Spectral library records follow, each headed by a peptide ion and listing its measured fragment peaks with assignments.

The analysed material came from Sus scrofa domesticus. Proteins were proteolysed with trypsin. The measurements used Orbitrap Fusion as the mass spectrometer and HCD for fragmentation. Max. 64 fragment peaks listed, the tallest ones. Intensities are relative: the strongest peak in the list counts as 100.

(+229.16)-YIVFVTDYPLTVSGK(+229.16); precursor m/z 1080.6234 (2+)
110.071 6
120.081 9 F immonium
136.075 5 Y immonium
138.055 8
173.494 68
175.119 7
176.160 6
183.149 5
186.152 5
200.103 5
201.123 5
212.102 8
229.167 5
230.170 100 cleaved tag
248.180 25
296.196 5
301.207 7
313.187 5
315.259 7
325.188 5
333.187 7
343.254 11
358.228 6
365.238 13 a1
376.275 38 y1
393.233 34 b1
433.296 7 y2
447.311 5
453.244 5
457.297 6
471.310 5
473.328 55
478.322 8 a2
505.320 7
506.317 43 b2
520.329 17 y3
524.281 9
545.266 9
570.376 6
586.411 9
589.854 8
605.385 32 b3
619.398 10 y4
623.352 6
647.368 23
666.407 5
683.464 7
699.495 6
720.442 12 y5
752.453 26 b4
785.423 7
792.463 5
842.443 8
851.522 11 b5
879.496 5
907.469 9
930.578 26 y7
952.574 6 b6
961.496 5
1037.569 10
1041.510 7
1067.596 13 b7
1093.640 11 y8
1309.727 5 y10
Chance of being right: 99%

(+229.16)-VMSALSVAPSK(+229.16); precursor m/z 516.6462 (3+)
110.071 5
120.081 5
136.076 2
141.102 5 int AP-CO
149.550 1
149.561 2
157.097 2 int PS-CO
159.113 7 int SV-CO
169.097 2 int AP
173.149 2
175.119 3
176.159 1
183.112 6 int LS-H2O
185.092 2 int PS
187.107 4 int SV
188.159 2
201.123 3 int LS
230.170 30 cleaved tag
248.180 5
254.149 3
265.154 2
280.684 28 y3^2
300.672 3
301.243 6 a1
329.238 13 b1
365.238 3
376.275 38 y1
400.730 7
409.736 4
430.286 3
432.284 1 a2
433.296 1
445.297 3 y2-H2O
460.279 12 b2
463.307 55 y2
473.254 4
473.290 5
489.360 1
519.316 2 a3
529.301 10 b3-H2O
542.350 4 y3-H2O
547.311 28 b3
559.358 3
560.360 100 y3
590.353 9 a4
600.337 8 b4-H2O
617.349 2
618.347 71 b4
620.344 4
631.397 18 y4
676.378 2
687.370 2
703.437 4 a5
730.466 1 y5
731.431 34 b5
790.468 5 a6
799.451 2
800.453 67 b6-H2O
818.463 41 b6
834.418 3
889.535 2 a7
899.520 5 b7-H2O
917.532 3 b7
988.567 2 b8
Chance of being right: 99%

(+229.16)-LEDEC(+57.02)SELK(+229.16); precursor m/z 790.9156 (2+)
120.081 4
136.075 4
149.544 4
149.551 5
149.559 11
149.568 4
149.575 4
159.091 13
173.149 8
175.119 9
176.159 8
186.153 4
188.159 8
230.170 100 cleaved tag
248.180 17
288.203 4
313.706 5
315.259 16 a1
319.172 4
343.254 22 b1
376.275 45 y1
444.301 7 a2
447.230 4
472.296 17 b2
477.812 5
489.359 23 y2
513.332 6
548.348 4
548.851 4
577.283 4
587.323 43 b3
618.401 7 y3
688.370 6 a4
705.432 11 y4
716.364 15 b4
745.397 11
781.908 11 precursor-H2O^2
821.352 10
848.398 7 a5
856.430 4
865.460 12 y5
873.450 5
876.394 9 b5
950.392 4
963.426 8 b6
976.496 4 y6-H2O
994.503 21 y6
1033.478 7
1064.471 8 a7
1074.461 4 b7-H2O
1092.466 24 b7
1109.535 9 y7
1135.473 4
1177.552 4 a8
1205.551 11 b8
1220.561 4 y8-H2O
1223.560 5
1238.570 12 y8
1351.651 6
1405.671 5
1408.682 5
1422.690 14
1423.689 26
1425.697 22
Chance of being right: 99%

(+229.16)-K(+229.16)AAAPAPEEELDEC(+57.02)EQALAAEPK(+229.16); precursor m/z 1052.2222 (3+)
116.957 3
149.541 3
149.550 4
149.560 6
149.571 3
227.102 3 int PE
230.169 30 cleaved tag
248.180 5
345.197 7
356.145 3 int PEE
365.255 4 b3^2
376.275 16 y1
400.773 6 b4^2
418.138 3 int C(+57.02)EQ
472.326 3
473.256 10
473.328 100 y2
484.818 14 b6^2
485.187 3 int PEEE
558.345 5
574.377 4
584.361 7 y3-H2O
586.339 15
587.429 7 b1
597.865 8 b8^2
602.371 9 y3
645.415 3
646.885 6
658.465 4 b2
662.388 12 b9^2
671.427 3
673.408 19 y4
694.923 4
695.426 4
699.424 22
713.299 4 int PEEELD
726.909 20 b10^2
729.503 13 b3
744.446 23 y5
772.547 4 a4
783.451 5 b11^2
800.540 24 b4
812.508 18
816.476 5
840.964 19 b12^2
857.531 13 y6
869.529 10
880.538 3
881.974 5
905.486 10 b13^2
928.567 8 y7
940.635 5 a6
968.630 19 b6
985.504 4 b14^2
1005.018 3
1030.621 4
1043.626 4
1050.025 4 b15^2
1056.625 3 y8
1114.054 5 b16^2
1149.574 3 b17^2
1235.739 7
1292.763 15
1405.849 4
Chance of being right: 99%

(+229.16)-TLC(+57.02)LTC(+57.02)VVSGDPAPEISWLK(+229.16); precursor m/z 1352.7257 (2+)
102.116 3
112.526 4
121.426 3
124.971 4
131.230 5
138.055 27
140.856 5
141.102 5
168.066 6
173.489 100
173.499 51
186.075 6
191.753 5
204.086 8
214.347 6
227.024 6
227.103 13 int PE
230.170 70 cleaved tag
248.181 8
274.091 9
303.223 10 a1
324.364 6
331.218 27 b1
340.186 8 int PEI
376.275 64 y1
402.474 7
409.206 7
444.302 20 b2
489.360 32 y2
489.449 6
501.859 7
553.641 7
576.338 10 a3
596.656 7
604.332 48 b3
675.437 19 y3
678.402 7
717.416 37 b4
762.470 38 y4
818.462 21 b5
875.559 13 y5
887.479 13
942.538 8
950.490 13
978.493 25 b6
986.546 8
1037.004 6
1077.561 24 b7
1101.646 30 y7
1176.636 14 b8
1211.034 7
1269.733 32 y9
1296.469 7
1435.704 8 b11
1777.337 7
1928.255 7
Chance of being right: 99%